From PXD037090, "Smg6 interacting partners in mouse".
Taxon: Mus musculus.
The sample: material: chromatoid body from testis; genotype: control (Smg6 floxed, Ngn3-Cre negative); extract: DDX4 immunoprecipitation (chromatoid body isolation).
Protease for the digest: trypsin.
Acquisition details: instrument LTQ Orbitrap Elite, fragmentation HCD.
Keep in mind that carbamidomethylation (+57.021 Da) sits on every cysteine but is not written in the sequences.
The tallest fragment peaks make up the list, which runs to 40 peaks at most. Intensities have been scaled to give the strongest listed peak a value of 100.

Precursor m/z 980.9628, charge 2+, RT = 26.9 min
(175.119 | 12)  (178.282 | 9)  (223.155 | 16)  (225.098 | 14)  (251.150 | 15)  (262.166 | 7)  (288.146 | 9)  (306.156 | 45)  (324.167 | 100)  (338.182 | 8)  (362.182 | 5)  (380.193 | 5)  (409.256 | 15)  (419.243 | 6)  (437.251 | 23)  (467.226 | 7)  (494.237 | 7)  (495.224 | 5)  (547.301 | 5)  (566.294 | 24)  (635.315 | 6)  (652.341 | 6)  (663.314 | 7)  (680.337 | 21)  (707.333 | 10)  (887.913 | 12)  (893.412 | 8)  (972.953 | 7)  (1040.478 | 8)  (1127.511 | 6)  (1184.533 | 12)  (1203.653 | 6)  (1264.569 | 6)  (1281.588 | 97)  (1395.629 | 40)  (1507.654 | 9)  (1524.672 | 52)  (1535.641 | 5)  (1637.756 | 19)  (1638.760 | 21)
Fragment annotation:
* 175.119 = y(1)
* 306.156 = y(2)
* 419.243 = y(3)
* 547.301 = y(4)
* 707.333 = y(5)
* 893.412 = y(6)
* 1040.478 = y(7)
* 1127.511 = y(8)
* 1184.533 = y(9)
* 1281.588 = y(10)
* 1395.629 = y(11)
* 1524.672 = y(12)
* 1637.756 = y(13)
* 887.913 = y(14)^2
* 324.167 = b(3)
* 437.251 = b(4)
* 566.294 = b(5)
* 680.337 = b(6)
* 1264.569 = y(10)-NH3
* 1507.654 = y(12)-NH3
* 663.314 = b(6)-NH3
* 409.256 = a(4)
* 652.341 = a(6)
* 223.155 = internal HI-CO
* 225.098 = internal SH
* 251.150 = internal HI
* 338.182 = internal SHI
* 362.182 = internal HIE-H2O
* 380.193 = internal HIE
* 467.226 = internal SHIE
* 494.237 = internal HIEN
* 1638.760 = y(13) 13C
Potential peptides:
- VSHIENPGSFWCQLMR | 0.99
PTMs: only the fixed ones
Bond coverage: 14 of 15
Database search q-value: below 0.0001
Organism: Mus musculus
Neutral mass: 1959.911 Da
Order not fixed by the main ion series: V1-S2